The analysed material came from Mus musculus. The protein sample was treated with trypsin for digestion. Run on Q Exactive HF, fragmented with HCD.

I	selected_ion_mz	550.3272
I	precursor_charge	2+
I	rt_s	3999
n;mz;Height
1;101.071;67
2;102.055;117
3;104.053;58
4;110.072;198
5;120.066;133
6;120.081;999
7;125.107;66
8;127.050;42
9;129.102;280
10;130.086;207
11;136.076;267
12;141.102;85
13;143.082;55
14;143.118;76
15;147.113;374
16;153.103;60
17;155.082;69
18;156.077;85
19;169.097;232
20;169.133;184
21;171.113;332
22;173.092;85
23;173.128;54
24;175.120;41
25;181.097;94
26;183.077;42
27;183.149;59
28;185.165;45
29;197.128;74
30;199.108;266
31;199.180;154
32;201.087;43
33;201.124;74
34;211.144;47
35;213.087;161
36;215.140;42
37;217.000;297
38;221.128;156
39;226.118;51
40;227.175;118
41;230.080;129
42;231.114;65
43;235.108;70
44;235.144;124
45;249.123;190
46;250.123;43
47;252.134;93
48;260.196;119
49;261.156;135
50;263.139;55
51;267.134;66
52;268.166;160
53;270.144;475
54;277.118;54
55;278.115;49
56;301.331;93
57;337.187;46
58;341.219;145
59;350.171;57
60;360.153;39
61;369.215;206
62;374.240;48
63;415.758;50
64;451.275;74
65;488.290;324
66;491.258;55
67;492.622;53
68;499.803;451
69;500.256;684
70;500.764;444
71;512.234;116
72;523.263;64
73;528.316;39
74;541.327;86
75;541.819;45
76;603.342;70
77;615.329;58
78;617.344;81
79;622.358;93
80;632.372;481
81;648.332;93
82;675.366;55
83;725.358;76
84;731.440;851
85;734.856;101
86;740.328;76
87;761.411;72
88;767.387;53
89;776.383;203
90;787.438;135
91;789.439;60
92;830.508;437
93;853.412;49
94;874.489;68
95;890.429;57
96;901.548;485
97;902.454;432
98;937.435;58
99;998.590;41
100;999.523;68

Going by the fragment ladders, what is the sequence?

The neutral mass is 1098.640 Da for the 2+ precursor at m/z 550.3272.

The y ladder begins at 19.018 (water plus a proton) and is read from the C-terminus:
y1 147.113: +128.095 = K
y2 260.196: +113.083 = L/I
y 632.372: +372.176 = perhaps W + W
y 731.440: +99.068 = V
y 830.508: +99.068 = V
y 901.548: +71.040 = A
y 998.590: +97.042 = P
Final y -> MH+: 101.06 = T

b ladder from the N-terminus, baseline proton = 1.007:
b2 199.108: +198.101 = perhaps P + T (order unknown)
b3 270.144: +71.036 = A
b4 369.215: +99.071 = V

Sequence with mass gaps: TPAVV<gap 372.176>LK. L stands for leucine or isoleucine, which have the same mass.

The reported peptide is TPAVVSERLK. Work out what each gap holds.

372.176 = SER (calculated 372.176)
Calculated mass 1098.640 Da; observed 1098.640 Da.

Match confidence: confident, 99%
What each peak is: 147.113 (y1+), 260.196 (y2+), 632.372 (y5+), 731.440 (y6+), 830.508 (y7+), 415.758 (y7++), 901.548 (y8+), 451.275 (y8++), 998.590 (y9+), 499.803 (y9++), 199.108 (b2+), 270.144 (b3+), 369.215 (b4+), 129.102 (y1-H2O+), 130.086 (y1-NH3+), 528.316 (y4-NH3+), 181.097 (b2-H2O+), 252.134 (b3-H2O+), 171.113 (a2+), 341.219 (a4+), 268.166 (internal PAV), 102.055 (imm(E))